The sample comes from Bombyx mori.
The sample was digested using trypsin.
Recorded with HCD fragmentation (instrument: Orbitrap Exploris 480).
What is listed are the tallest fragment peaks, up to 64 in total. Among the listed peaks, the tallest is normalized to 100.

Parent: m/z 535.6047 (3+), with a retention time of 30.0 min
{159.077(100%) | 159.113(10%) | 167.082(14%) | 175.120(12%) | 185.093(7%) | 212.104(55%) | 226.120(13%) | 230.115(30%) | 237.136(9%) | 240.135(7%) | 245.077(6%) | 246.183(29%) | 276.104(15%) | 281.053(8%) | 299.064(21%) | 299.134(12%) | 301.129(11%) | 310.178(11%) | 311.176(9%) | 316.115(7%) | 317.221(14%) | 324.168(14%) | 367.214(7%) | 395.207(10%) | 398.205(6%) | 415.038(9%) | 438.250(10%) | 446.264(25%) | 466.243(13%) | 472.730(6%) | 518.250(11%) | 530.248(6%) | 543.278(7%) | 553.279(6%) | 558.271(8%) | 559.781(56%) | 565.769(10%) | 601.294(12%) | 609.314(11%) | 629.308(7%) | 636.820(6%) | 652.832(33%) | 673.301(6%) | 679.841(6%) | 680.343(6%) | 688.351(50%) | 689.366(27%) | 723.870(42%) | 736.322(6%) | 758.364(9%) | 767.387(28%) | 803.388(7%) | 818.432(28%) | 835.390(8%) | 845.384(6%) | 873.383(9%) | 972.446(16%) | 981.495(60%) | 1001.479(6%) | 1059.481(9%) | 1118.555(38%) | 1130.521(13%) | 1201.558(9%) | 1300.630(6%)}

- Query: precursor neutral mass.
  1603.792 Da, from (m/z − 1.00728) × 3.

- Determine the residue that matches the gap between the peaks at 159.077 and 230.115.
  Observed 71.038, residue mass 71.037, matched to alanine (A).

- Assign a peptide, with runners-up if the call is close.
  ASAASVHYEKDEAVK (99%)

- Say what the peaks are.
  b2 159.077
y3^2 159.113
b3-H2O 212.104
b3 230.115
internal VH 237.136
internal DE 245.077
y2 246.183
internal HY 301.129
internal DEA 316.115
y3 317.221
internal SVH 324.168
internal ASVH 395.207
y4 446.264
y5-H2O 543.278
internal HYEK 558.271
y9^2 559.781
y10^2 609.314
y11^2 652.832
y12-NH3^2 679.841
y12-NH3^2 13C 680.343
y12^2 688.351
y13^2 723.870
y14^2 767.387
y7 818.432
y8 981.495
y9 1118.555

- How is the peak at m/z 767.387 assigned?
  m/z 767.387 is assigned as y14^2, that is, the last 14 residues (SAASVHYEKDEAVK), charge 2+.